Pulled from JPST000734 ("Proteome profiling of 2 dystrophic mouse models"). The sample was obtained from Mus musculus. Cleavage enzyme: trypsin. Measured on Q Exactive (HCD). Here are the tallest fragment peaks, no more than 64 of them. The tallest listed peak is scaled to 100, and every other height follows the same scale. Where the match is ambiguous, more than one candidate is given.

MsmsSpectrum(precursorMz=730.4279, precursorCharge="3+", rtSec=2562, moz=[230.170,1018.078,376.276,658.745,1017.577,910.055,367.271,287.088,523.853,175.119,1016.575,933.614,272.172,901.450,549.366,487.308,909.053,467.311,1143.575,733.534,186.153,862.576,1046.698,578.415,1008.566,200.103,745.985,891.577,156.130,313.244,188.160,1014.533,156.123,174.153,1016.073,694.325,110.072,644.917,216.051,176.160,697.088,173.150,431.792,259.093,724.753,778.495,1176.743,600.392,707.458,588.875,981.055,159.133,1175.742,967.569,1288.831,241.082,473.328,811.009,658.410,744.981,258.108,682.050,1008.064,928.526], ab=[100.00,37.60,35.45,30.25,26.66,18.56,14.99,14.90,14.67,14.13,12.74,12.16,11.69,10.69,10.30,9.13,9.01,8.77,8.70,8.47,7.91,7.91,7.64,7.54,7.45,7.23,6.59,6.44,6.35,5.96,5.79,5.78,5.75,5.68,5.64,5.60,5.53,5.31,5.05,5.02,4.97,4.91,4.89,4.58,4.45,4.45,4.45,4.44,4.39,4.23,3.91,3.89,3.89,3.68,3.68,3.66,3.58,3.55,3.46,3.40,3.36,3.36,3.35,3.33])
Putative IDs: {"[TMT6plex]-DAQEK[Succinyl]LELAEK[TMT6plex]K[TMT6plex]": 0.85}
Calculated mass: 2188.2559 Da
Mass error: +2.7 ppm
Explained intensity: 42%
Cleavages seen: 7 of 11
Interpreted peaks: intact tag at 230.170, y2 2+ at 367.271, y1 at 376.276, y3 2+ at 431.792, y4 2+ at 467.311, y5 2+ at 523.853, y7 2+ at 644.917, p-NH3 3+ at 724.753, y2 at 733.534, y3 at 862.576, b5 at 901.450, y4 at 933.614, b6 at 1014.533, y5 at 1046.698, b7 at 1143.575, y6 at 1175.742, y6 M+1 at 1176.743, y7 at 1288.831